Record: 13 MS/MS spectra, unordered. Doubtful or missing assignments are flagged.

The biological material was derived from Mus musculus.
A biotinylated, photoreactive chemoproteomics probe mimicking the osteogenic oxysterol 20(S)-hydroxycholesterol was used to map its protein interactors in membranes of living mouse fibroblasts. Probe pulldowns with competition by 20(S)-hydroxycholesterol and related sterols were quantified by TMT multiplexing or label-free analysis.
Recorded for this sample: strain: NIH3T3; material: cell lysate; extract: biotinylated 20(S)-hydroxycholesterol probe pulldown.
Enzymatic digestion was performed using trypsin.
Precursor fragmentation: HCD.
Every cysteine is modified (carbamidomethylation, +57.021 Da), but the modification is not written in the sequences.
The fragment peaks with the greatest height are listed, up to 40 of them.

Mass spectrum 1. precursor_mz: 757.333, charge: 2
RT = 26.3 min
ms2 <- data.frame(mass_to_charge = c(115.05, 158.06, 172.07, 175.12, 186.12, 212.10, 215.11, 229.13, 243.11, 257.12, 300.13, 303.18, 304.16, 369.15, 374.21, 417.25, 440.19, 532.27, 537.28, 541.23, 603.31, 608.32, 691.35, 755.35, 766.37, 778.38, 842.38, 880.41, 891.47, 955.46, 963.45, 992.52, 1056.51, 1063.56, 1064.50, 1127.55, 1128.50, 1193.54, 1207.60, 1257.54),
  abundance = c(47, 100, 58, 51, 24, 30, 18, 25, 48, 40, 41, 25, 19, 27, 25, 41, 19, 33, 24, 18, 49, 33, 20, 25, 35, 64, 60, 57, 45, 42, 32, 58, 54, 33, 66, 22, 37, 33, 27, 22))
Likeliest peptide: (+43.01)-NVETM(+15.99)NYADIER [strong]
Peak identities: 158.06 -> b1, 175.12 -> y1, 229.13 -> a2, 257.12 -> b2, 304.16 -> y2, 417.25 -> y3, 532.27 -> y4, 603.31 -> y5, 766.37 -> y6, 880.41 -> y7, 963.45 -> y8-CH4SO, 1064.50 -> y9-CH4SO, 1128.50 -> y9, 1193.54 -> y10-CH4SO, 1257.54 -> y10

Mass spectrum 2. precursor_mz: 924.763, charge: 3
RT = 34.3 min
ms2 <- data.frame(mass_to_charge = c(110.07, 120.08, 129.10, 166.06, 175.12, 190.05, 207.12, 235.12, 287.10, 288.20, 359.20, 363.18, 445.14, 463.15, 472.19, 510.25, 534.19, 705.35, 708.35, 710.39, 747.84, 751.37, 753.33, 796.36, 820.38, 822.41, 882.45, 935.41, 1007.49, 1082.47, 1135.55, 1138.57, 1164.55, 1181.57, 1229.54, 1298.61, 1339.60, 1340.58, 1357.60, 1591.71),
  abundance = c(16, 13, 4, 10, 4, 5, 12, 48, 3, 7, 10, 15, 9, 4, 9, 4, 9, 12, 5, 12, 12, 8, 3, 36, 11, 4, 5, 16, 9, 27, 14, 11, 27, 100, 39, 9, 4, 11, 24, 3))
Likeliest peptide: (+43.01)-RVPVSQPGMADPHQFFDDTSSAPSR [very weak]
Peak identities: 110.07 -> imm H, 120.08 -> imm F, 175.12 -> y1, 207.12 -> PH-CO internal, 235.12 -> PH internal, 359.20 -> y3, 363.18 -> PHQ internal, 472.19 -> PGMAD internal, 510.25 -> PHQF internal, 705.35 -> y7, 708.35 -> b13++, 710.39 -> b6, 747.84 -> y13++, 796.36 -> y14++, 820.38 -> y8, 935.41 -> y9, 1082.47 -> y10, 1164.55 -> b11-NH3, 1181.57 -> b11, 1229.54 -> y11, 1339.60 -> y12-H2O, 1340.58 -> y12-NH3, 1357.60 -> y12, 1591.71 -> y14

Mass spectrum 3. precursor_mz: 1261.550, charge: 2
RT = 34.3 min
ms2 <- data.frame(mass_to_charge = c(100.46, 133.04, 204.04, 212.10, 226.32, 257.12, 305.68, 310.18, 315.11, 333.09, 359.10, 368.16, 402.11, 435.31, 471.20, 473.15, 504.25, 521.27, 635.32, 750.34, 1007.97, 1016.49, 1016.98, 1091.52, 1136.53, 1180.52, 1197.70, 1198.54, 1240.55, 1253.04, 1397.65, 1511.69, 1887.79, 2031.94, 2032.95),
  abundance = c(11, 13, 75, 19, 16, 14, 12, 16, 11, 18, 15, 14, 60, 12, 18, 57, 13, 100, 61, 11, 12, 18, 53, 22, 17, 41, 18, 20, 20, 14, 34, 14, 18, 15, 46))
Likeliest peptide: (+43.01)-CESAPGCGVWQRPMIDNPNYK [weak]
Peak identities: 133.04 -> imm C(cam), 204.04 -> b1, 212.10 -> NP internal, 310.18 -> y2, 315.11 -> PGC internal, 333.09 -> b2, 402.11 -> b3-H2O, 471.20 -> PGCGV internal, 473.15 -> b4-H2O, 504.25 -> y4-NH3, 521.27 -> y4, 635.32 -> y5, 750.34 -> y6, 1007.97 -> y17-NH3++, 1016.49 -> y17++, 1091.52 -> y9, 1253.04 -> parent-NH3++, 1887.79 -> b16, 2031.94 -> y17

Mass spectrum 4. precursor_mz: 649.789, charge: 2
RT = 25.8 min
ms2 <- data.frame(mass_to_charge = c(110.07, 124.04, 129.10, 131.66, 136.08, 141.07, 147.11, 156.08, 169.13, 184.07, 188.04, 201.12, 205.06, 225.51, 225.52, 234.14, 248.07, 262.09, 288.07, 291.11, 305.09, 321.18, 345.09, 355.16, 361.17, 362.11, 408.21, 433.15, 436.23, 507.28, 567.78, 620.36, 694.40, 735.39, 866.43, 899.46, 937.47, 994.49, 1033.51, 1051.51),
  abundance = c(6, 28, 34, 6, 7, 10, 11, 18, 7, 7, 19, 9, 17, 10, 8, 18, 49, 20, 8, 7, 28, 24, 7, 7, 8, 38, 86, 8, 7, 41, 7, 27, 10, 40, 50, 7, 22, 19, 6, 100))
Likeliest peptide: (+43.01)-GM(+15.99)GGAMDLVSSSK [strong]
Peak identities: 129.10 -> y1-H2O, 147.11 -> y1, 184.07 -> b2-CH4SO, 205.06 -> M(+15.99)G internal, 234.14 -> y2, 248.07 -> b2, 262.09 -> M(+15.99)GG internal, 305.09 -> b3, 321.18 -> y3, 362.11 -> b4, 408.21 -> y4, 433.15 -> b5, 507.28 -> y5, 620.36 -> y6, 735.39 -> y7, 866.43 -> y8, 937.47 -> y9, 994.49 -> y10, 1033.51 -> y11-H2O, 1051.51 -> y11

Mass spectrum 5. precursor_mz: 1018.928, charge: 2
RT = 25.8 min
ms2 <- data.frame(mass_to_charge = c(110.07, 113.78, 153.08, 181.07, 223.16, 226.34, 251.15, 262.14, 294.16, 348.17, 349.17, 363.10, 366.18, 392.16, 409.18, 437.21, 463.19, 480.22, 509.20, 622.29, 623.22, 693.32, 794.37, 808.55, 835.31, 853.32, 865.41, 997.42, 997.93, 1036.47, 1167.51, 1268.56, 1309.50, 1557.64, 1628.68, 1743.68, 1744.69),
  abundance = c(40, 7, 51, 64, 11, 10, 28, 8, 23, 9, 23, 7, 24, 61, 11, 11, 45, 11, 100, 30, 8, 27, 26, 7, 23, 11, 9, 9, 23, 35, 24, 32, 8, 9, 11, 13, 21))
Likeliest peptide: (+43.01)-HLDACETMGNATAICSDK [strong]
Peak identities: 110.07 -> imm H, 153.08 -> a1, 181.07 -> b1, 262.14 -> y2, 294.16 -> b2, 349.17 -> y3, 363.10 -> CSD internal, 409.18 -> b3, 480.22 -> b4, 509.20 -> y4, 622.29 -> y5, 693.32 -> y6, 794.37 -> y7, 865.41 -> y8, 1036.47 -> y10, 1167.51 -> y11, 1268.56 -> y12, 1557.64 -> y14, 1628.68 -> y15, 1743.68 -> y16, 1744.69 -> y16 M+1

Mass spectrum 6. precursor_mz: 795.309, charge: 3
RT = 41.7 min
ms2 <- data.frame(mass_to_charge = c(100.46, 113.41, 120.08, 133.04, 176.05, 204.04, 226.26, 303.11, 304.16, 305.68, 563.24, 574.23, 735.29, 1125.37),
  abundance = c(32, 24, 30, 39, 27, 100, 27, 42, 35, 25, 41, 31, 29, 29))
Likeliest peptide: (+43.01)-CVAEALLCNGQDDCGDGSDER [weak]
Peak identities: 133.04 -> imm C(cam), 176.05 -> a1, 204.04 -> b1, 303.11 -> b2, 304.16 -> y2, 563.24 -> y5, 574.23 -> b5, 735.29 -> y7

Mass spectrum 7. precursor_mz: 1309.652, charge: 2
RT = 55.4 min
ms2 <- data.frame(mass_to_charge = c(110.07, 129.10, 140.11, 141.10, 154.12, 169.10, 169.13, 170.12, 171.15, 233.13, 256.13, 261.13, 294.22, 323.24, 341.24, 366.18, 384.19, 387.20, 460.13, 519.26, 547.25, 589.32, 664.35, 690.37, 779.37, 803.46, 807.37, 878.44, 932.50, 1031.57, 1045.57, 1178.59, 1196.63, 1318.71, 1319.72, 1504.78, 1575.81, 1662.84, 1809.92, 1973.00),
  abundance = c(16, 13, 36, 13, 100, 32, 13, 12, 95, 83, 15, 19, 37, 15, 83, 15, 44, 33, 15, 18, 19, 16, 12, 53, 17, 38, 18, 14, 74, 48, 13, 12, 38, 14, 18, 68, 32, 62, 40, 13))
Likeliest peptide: M(+15.99)IPASQYFSAGETSVVELTAEELK picked at isotope +2 [strong]
Peak identities: 129.10 -> y1-H2O, 141.10 -> PA-CO internal, 169.10 -> PA internal, 233.13 -> a2, 256.13 -> PAS internal, 261.13 -> b2, 384.19 -> PASQ internal, 547.25 -> PASQY internal, 589.32 -> y5, 690.37 -> y6, 803.46 -> y7, 807.37 -> b7, 932.50 -> y8, 1031.57 -> y9, 1178.59 -> y22++, 1318.71 -> y12, 1319.72 -> y12 M+1, 1504.78 -> y14, 1575.81 -> y15, 1662.84 -> y16, 1809.92 -> y17, 1973.00 -> y18

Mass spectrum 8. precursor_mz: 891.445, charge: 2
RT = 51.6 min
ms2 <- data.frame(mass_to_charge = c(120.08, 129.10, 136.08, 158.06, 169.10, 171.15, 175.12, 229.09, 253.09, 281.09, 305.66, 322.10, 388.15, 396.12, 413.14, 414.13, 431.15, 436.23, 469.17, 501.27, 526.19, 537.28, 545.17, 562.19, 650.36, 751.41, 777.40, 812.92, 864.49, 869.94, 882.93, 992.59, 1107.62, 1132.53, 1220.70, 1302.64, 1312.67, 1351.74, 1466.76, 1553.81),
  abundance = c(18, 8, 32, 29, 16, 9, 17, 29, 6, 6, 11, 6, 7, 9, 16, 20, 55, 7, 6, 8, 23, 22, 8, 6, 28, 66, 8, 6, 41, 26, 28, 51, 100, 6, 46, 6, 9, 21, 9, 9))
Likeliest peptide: (+43.01)-NASDMIDKLTLTFNR [strong]
Peak identities: 120.08 -> imm F, 158.06 -> b1, 175.12 -> y1, 229.09 -> b2, 413.14 -> b4-H2O, 414.13 -> b4-NH3, 431.15 -> b4, 436.23 -> y3, 537.28 -> y4, 545.17 -> b5-NH3, 562.19 -> b5, 650.36 -> y5, 751.41 -> y6, 777.40 -> y13++, 812.92 -> y14++, 864.49 -> y7, 882.93 -> parent-NH3++, 992.59 -> y8, 1107.62 -> y9, 1132.53 -> b10, 1220.70 -> y10, 1351.74 -> y11, 1466.76 -> y12, 1553.81 -> y13

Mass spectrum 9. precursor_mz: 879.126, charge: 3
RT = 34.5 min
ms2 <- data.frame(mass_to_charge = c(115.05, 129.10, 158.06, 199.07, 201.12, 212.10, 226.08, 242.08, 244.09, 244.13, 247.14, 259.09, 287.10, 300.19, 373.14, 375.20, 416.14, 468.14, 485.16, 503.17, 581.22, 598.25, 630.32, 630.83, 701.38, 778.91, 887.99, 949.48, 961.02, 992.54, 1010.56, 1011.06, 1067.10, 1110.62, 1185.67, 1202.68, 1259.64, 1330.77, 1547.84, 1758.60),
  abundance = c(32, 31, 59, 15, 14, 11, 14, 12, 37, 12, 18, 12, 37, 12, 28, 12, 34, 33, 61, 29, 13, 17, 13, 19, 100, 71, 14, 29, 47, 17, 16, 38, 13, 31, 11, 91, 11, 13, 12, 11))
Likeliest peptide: (+43.01)-NEESLVFVQTDKPIYKPEQTVK [weak]
Peak identities: 129.10 -> y1-H2O, 158.06 -> b1, 201.12 -> SL internal, 244.13 -> DK internal, 247.14 -> VF internal, 259.09 -> EE internal, 287.10 -> b2, 300.19 -> SLV internal, 375.20 -> FVQ internal, 416.14 -> b3, 485.16 -> b4-H2O, 503.17 -> b4, 598.25 -> b5-H2O, 701.38 -> y6, 961.02 -> y16++, 992.54 -> y8, 1010.56 -> y17++, 1011.06 -> y17++ M+1, 1067.10 -> y18++, 1110.62 -> y19++, 1202.68 -> y10, 1330.77 -> y11

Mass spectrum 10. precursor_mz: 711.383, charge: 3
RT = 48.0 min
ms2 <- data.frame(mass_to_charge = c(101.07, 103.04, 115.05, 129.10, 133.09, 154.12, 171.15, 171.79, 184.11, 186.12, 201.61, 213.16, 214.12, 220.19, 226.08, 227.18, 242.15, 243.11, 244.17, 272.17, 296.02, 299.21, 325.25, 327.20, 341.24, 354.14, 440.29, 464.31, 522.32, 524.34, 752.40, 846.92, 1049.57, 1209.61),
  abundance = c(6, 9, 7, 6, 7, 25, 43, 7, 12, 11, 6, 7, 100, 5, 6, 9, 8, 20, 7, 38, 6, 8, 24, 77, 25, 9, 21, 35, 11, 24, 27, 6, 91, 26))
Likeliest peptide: (+43.01)-AVLLLQNQCPSITEHIPR [strong]
Peak identities: 101.07 -> imm Q, 115.05 -> b1, 186.12 -> a2, 213.16 -> VL internal, 214.12 -> b2, 227.18 -> LL internal, 242.15 -> LQ internal, 243.11 -> QN internal, 272.17 -> y2, 299.21 -> a3, 327.20 -> b3, 440.29 -> b4, 522.32 -> y4, 752.40 -> y6, 1049.57 -> y9, 1209.61 -> y10

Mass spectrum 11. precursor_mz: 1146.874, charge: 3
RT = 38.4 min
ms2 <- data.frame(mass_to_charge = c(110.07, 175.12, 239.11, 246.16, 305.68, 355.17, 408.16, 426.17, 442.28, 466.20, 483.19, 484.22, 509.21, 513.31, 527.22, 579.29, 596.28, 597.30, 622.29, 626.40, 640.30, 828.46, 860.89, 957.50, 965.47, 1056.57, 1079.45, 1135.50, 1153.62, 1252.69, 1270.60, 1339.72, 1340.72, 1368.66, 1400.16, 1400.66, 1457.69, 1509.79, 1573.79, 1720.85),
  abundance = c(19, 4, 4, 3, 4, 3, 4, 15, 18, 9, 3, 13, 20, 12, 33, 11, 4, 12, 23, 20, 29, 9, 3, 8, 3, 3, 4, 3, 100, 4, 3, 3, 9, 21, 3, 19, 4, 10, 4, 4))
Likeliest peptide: (+43.01)-SGTHTLPVEQGDMQGHFSM(+15.99)SVPVESDIAPVAR [strong]
Peak identities: 110.07 -> imm H, 175.12 -> y1, 239.11 -> TH internal, 246.16 -> y2, 408.16 -> b4-H2O, 426.17 -> b4, 442.28 -> y4, 509.21 -> b5-H2O, 513.31 -> y5, 527.22 -> b5, 622.29 -> b6-H2O, 626.40 -> y6, 640.30 -> b6, 828.46 -> y8, 957.50 -> y9, 965.47 -> b9, 1056.57 -> y10, 1153.62 -> y11, 1252.69 -> y12, 1339.72 -> y13, 1400.16 -> y26++, 1509.79 -> y15-CH4SO, 1573.79 -> y15, 1720.85 -> y16

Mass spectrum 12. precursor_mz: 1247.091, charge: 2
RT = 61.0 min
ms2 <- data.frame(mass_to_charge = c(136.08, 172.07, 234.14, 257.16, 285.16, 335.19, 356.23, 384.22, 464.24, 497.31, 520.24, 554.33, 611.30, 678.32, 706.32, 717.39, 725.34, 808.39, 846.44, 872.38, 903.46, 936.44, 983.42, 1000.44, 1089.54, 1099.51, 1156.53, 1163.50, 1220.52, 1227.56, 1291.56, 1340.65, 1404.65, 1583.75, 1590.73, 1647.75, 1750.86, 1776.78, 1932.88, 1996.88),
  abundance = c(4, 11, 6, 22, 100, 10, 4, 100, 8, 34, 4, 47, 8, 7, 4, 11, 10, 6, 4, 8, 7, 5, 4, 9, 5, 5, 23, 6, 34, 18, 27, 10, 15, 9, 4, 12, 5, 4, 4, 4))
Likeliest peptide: (+43.01)-GALVLGYEGWLAGYQM(+15.99)NFETSK [strong]
Peak identities: 136.08 -> imm Y, 172.07 -> b2, 234.14 -> y2, 257.16 -> a3, 285.16 -> b3, 335.19 -> y3, 356.23 -> a4, 384.22 -> b4, 464.24 -> y4, 497.31 -> b5, 554.33 -> b6, 611.30 -> y5, 717.39 -> b7, 725.34 -> y6, 808.39 -> y7-CH4SO, 846.44 -> b8, 872.38 -> y7, 903.46 -> b9, 936.44 -> y8-CH4SO, 983.42 -> y8-NH3, 1000.44 -> y8, 1089.54 -> b10, 1099.51 -> y9-CH4SO, 1156.53 -> y10-CH4SO, 1163.50 -> y9, 1220.52 -> y10, 1227.56 -> y11-CH4SO, 1291.56 -> y11, 1340.65 -> y12-CH4SO, 1404.65 -> y12, 1583.75 -> y14-CH4SO, 1590.73 -> y13, 1647.75 -> y14, 1776.78 -> y15, 1932.88 -> y17-CH4SO, 1996.88 -> y17

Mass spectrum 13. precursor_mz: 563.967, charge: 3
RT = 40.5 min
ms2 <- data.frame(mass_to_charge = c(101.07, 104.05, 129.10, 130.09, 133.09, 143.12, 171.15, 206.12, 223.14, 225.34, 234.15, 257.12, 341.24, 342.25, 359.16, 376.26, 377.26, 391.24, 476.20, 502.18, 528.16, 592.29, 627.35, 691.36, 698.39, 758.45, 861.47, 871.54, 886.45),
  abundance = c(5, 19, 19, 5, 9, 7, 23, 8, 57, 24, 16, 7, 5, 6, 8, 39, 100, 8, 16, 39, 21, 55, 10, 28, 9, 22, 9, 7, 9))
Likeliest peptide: (+43.01)-KADIGVAMGIVGSDVSK [very weak]
Peak identities: 104.05 -> imm M, 129.10 -> y1-H2O, 130.09 -> y1-NH3, 234.15 -> y2, 359.16 -> VGSD internal, 592.29 -> y6, 627.35 -> b6, 691.36 -> y7, 698.39 -> b7, 861.47 -> y9, 886.45 -> b9